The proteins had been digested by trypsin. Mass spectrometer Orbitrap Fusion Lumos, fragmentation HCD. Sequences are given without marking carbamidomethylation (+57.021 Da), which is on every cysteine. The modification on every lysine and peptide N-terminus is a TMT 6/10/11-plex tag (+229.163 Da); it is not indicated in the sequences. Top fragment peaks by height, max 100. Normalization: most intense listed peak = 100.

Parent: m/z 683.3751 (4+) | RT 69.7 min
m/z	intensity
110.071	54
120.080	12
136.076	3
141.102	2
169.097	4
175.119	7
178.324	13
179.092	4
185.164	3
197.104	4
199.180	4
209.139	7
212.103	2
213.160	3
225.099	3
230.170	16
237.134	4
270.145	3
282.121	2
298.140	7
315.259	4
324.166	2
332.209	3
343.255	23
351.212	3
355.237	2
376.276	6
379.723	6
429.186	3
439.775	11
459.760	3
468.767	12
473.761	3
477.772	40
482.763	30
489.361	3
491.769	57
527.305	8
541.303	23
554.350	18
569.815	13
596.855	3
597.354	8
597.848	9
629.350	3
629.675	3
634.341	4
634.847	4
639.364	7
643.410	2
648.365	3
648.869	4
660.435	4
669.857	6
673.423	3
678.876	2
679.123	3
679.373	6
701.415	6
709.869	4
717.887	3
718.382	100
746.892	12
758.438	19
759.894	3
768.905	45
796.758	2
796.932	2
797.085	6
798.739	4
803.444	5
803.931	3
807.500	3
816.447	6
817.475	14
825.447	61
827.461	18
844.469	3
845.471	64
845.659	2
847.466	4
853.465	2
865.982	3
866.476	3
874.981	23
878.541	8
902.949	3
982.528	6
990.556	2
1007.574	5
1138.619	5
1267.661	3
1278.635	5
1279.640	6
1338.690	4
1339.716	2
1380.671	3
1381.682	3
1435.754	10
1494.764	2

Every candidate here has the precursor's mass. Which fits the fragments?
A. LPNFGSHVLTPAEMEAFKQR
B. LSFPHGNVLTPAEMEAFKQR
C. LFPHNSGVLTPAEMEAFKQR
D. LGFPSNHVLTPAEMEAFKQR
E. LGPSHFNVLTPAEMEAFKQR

Answer: A
Matches among the b and y ions: 30 for A, 25 for B, 25 for C, 27 for D and 25 for E.

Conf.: 99%
Ions assigned: y1 = 175.119, y3 = 660.435, y4 = 807.500, y5 = 878.541, y5^2+ = 439.775, y6 = 1007.574, y7 = 1138.619, y7^2+ = 569.815, y8 = 1267.661, y8^2+ = 634.341, y9 = 1338.690, y9^2+ = 669.857, y10 = 1435.754, y10^2+ = 718.382, y11^2+ = 768.905, y12^2+ = 825.447, y13^2+ = 874.981, y14^3+ = 629.350, y19^3+ = 796.758, b1 = 343.255, b3 = 554.350, b4 = 701.415, b5 = 758.438, b6 = 845.471, b7 = 982.528, b7^2+ = 491.769, b8^2+ = 541.303, b9^2+ = 597.848, b10^2+ = 648.365, b13^2+ = 796.932, y3-NH3 = 643.410, y6-NH3 = 990.556, y10-NH3^2+ = 709.869, y11-H2O^2+ = 759.894, y12-H2O^2+ = 816.447, y13-H2O^2+ = 865.982, y13-NH3^2+ = 866.476, b6-H2O = 827.461, b7-H2O^2+ = 482.763, b10-H2O^2+ = 639.364, a1 = 315.259, a4 = 673.423, a6 = 817.475, precursor-H2O^4+ = 678.876, precursor-NH3^4+ = 679.123, int. PA-CO = 141.102, int. PA = 169.097, int. VL-CO = 185.164, int. SH-CO = 197.104, int. HV-CO = 209.139, int. PN = 212.103, int. VL = 213.160, int. SH = 225.099, int. HV = 237.134, int. TPA = 270.145, int. GSH = 282.121, int. PAE = 298.140, int. SHV = 324.166, int. FGSH = 429.186, imm H = 110.071, imm F = 120.080, intact tag = 230.170, y8^2+ isotope = 634.847, b10^2+ isotope = 648.869, precursor-NH3^4+ isotope = 679.373, y19^3+ isotope = 797.085